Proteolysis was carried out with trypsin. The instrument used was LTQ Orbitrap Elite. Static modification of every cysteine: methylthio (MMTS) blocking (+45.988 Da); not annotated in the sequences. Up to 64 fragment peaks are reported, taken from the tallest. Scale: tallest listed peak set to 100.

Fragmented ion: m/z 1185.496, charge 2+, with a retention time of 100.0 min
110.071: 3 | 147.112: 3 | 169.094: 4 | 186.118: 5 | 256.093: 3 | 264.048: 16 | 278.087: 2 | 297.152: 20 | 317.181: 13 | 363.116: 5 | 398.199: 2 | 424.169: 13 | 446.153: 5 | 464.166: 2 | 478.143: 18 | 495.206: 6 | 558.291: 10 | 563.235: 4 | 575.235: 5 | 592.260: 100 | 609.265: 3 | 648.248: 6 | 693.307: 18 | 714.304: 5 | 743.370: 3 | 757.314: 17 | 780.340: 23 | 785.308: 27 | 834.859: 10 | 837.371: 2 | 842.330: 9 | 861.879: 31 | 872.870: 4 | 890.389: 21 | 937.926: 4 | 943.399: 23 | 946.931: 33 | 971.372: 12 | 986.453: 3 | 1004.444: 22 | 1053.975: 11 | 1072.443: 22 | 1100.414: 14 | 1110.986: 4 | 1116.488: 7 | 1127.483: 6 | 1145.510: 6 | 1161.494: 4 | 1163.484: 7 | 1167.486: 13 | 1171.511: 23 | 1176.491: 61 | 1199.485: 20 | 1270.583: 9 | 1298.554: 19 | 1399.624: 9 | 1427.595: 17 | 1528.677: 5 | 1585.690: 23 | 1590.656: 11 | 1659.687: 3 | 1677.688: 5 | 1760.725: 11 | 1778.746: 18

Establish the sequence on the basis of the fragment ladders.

Precursor m/z = 1185.496, charge = 2+, neutral mass = 2368.977 Da.

y series from the C-terminal end, starting value H2O + H+ (19.018):
y1 147.112: +128.094 = K
y3 424.169: +277.057 = a gap that may be C(+45.99) + Q (this step gives no order)
y4 495.206: +71.037 = A
y5 592.260: +97.054 = P
y6 693.307: +101.047 = T
y7 780.340: +87.033 = S
y8 943.399: +163.059 = Y
y9 1072.443: +129.044 = E
y10 1171.511: +99.068 = V
y11 1270.583: +99.072 = V
y12 1399.624: +129.041 = E
y13 1528.677: +129.053 = E
y14 1585.690: +57.013 = G
MH+ - last y ion: 784.29 = an unresolved gap

Here is the b series, read from the N-terminus and starting from a proton (1.007):
b2 264.048: +263.041 = a gap that may be C(+45.99) + N (this step gives no order)
b3 363.116: +99.068 = V
b4 478.143: +115.027 = D
b6 648.248: +170.105 = a gap that may be A + V, or G + L/I (this step gives no order)
b7 785.308: +137.060 = H
b8 842.330: +57.022 = G
b9 971.372: +129.042 = E
b10 1100.414: +129.042 = E
b11 1199.485: +99.071 = V
b12 1298.554: +99.069 = V
b13 1427.595: +129.041 = E
b14 1590.656: +163.061 = Y
b15 1677.688: +87.032 = S
b16 1778.746: +101.058 = T

From these steps alone: <263.041>VD<170.105>HGEEVVEYSTPA<277.057>K.

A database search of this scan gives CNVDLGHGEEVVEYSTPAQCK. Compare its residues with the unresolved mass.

263.041: C(mmts)N, 263.040 by calculation
170.105: LG, 170.106 by calculation
277.057: QC(mmts), 277.055 by calculation
Peptide mass: 2368.980 Da (calculated).

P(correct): 99%
Annotation: y1 (147.112) | y3 (424.169) | y4 (495.206) | y5 (592.260) | y6 (693.307) | y7 (780.340) | y8 (943.399) | y9 (1072.443) | y10 (1171.511) | y11 (1270.583) | y12 (1399.624) | y13 (1528.677) | y14 (1585.690) | y15++ (861.879) | y16++ (890.389) | y17++ (946.931) | y18++ (1004.444) | y19++ (1053.975) | b2 (264.048) | b3 (363.116) | b4 (478.143) | b6 (648.248) | b7 (785.308) | b8 (842.330) | b9 (971.372) | b10 (1100.414) | b11 (1199.485) | b12 (1298.554) | b13 (1427.595) | b13++ (714.304) | b14 (1590.656) | b15 (1677.688) | b16 (1778.746) | y5-NH3 (575.235) | y17-H2O++ (937.926) | b15-H2O (1659.687) | b16-H2O (1760.725) | a7 (757.314) | precursor-H2O++ (1176.491) | int PAQC (446.153) | imm(H) (110.071)